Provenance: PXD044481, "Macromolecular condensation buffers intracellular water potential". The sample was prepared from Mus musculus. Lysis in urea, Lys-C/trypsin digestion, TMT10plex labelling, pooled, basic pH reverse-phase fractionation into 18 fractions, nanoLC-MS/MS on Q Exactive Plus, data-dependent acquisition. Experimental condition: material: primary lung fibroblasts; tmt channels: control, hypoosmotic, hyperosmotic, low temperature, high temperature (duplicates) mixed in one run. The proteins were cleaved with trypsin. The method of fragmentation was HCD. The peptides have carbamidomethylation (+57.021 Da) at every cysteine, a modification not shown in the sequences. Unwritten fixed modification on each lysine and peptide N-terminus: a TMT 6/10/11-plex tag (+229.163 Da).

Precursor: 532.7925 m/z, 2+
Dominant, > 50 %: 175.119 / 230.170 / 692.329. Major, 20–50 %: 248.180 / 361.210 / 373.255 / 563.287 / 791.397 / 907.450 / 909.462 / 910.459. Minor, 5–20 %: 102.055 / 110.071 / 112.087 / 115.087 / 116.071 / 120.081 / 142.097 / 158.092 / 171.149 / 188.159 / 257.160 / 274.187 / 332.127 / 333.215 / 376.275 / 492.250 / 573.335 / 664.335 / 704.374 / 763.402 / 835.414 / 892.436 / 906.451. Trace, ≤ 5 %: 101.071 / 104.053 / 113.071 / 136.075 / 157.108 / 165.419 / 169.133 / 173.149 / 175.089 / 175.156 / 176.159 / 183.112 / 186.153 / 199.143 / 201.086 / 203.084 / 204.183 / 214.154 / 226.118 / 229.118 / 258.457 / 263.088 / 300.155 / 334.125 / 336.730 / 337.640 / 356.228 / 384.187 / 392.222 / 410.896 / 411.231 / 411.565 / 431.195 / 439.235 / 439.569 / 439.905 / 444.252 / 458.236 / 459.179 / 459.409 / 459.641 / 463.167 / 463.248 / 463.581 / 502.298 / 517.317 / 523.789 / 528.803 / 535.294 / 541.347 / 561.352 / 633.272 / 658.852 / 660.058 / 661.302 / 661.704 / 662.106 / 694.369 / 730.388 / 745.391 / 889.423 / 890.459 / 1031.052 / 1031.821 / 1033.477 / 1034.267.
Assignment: MMAEVVR
Chance of being right: 0.99
Share of listed intensity explained: 62%
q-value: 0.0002
Protein match: Protein O-glucosyltransferase 1 (Poglut1, Q8BYB9)
Protein positions: 76-82
Organism: Mus musculus
Residues whose order the peaks leave open: none
What each peak is: imm(E) = 102.055; imm(M) = 104.053; imm(R-NH3) = 112.087; y1-H2O = 157.108; y1-NH3 = 158.092; internal VV-CO = 171.149; internal MA-CO = 175.089; y1 = 175.119; internal VV = 199.143; internal AE = 201.086; internal MA = 203.084; internal EV = 229.118; intact tag = 230.170; y2-NH3 = 257.160; y2 = 274.187; internal AEV = 300.155; internal MAE = 332.127; a1 = 333.215; y3-NH3 = 356.228; b1 = 361.210; y3 = 373.255; internal MAEV = 431.195; b2 = 492.250; y4 = 502.298; prec-H2O++ = 523.789; a3 = 535.294; b3 = 563.287; y5 = 573.335; a4 = 664.335; b4 = 692.329; y6 = 704.374; a5 = 763.402; b5 = 791.397; b6 = 890.459